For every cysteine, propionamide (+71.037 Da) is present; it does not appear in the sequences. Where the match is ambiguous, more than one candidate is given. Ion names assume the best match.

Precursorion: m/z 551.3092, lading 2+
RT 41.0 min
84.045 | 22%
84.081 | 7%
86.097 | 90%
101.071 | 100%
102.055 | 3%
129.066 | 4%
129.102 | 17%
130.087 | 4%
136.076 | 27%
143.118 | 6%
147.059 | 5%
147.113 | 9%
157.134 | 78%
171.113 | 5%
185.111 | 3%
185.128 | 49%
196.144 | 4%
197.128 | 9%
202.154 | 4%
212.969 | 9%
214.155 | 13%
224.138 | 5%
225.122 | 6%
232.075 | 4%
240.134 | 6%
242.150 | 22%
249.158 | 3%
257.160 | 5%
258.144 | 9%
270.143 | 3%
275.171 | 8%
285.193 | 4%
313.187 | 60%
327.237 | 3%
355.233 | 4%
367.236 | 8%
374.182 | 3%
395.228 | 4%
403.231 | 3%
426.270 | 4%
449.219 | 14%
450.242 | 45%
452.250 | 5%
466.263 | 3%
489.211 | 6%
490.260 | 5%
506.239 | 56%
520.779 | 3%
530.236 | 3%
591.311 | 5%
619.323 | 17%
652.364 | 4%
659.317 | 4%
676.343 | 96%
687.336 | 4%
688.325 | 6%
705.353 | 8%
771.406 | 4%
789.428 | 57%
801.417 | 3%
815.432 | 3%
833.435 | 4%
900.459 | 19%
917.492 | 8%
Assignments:
y1 147.113
y2 275.171
y3 449.219
y4 506.239
y5 619.323
y6 676.343
y7 789.428
y8 917.492
b2 185.128
b3 313.187
b4 426.270
y1-H2O 129.102
y1-NH3 130.087
y2-H2O 257.160
y2-NH3 258.144
y4-NH3 489.211
y6-NH3 659.317
y8-NH3 900.459
b5-NH3 466.263
a2 157.134
a3 285.193
int(LG-CO) 143.118
int(LG) 171.113
int(LQ-CO) 214.155
int(GC) 232.075
int(LQ) 242.150
int(LQL) 355.233
imm Q-NH3 84.045
imm K-NH3 84.081
imm L/I 86.097
imm Q 101.071
Candidates:
  ALQLGLGCQK [99%]
PTMs: only the fixed ones
Chemical formula: C47H84N14O14S
Theoretical neutral mass: 1100.6012 Da
Matched intensity: 79%
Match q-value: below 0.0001
Protein match: N-acyl-aliphatic-L-amino acid amidohydrolase (ACY1, F1MR63)
Precursor neutral mass: 1100.604 Da
Residues the ladder does not order: A1-L2
Further peaks fit a co-eluting peptide: EKELGLYLNTSGQAK (3+), giving y4 403.231, y5 490.260, y6 591.311, y7 705.353, b7 833.435

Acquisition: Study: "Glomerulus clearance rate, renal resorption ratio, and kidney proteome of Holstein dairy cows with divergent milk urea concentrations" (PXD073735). Sample from Bos taurus. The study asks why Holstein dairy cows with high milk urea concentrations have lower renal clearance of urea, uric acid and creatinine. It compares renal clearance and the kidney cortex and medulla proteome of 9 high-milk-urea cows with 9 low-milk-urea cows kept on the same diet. Recorded for this sample: strain: German Holstein; material: kidney cortex and medulla; medium: total mixed ration, 15% crude protein. Enzyme used for proteolysis: trypsin. The spectra were recorded on Q Exactive HF.